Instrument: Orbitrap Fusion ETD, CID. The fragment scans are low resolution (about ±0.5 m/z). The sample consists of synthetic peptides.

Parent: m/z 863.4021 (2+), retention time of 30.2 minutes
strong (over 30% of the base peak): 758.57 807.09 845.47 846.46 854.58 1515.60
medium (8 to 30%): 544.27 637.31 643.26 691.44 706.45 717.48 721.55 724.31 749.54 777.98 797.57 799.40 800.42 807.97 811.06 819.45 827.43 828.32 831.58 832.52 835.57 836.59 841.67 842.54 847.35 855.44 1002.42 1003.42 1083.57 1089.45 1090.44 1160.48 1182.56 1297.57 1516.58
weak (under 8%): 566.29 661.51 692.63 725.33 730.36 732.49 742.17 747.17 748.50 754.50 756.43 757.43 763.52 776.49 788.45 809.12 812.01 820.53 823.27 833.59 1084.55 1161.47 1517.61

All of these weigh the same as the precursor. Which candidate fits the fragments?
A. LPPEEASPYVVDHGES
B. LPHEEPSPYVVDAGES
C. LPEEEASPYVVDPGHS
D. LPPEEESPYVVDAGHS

Best fit: A
Compare the matched b and y ions: 17 for A, 5 for B, 5 for C and 7 for D.

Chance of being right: 0.99
Matched peaks: 544.27: y(5) | 566.29: b(5) | 637.31: b(6) | 643.26: y(6) | 706.45: b(7)-H2O | 724.31: b(7) | 742.17: y(7) | 758.57: y(14)++ | 807.09: y(15)++ | 811.06: b(15)++ | 854.58: precursor-H2O++ | 1002.42: y(9) | 1003.42: y(9) M+1 | 1083.57: b(10) | 1084.55: b(10) M+1 | 1089.45: y(10) | 1090.44: y(10) M+1 | 1160.48: y(11) | 1161.47: y(11) M+1 | 1182.56: b(11) | 1297.57: b(12) | 1515.60: y(14) | 1516.58: y(14) M+1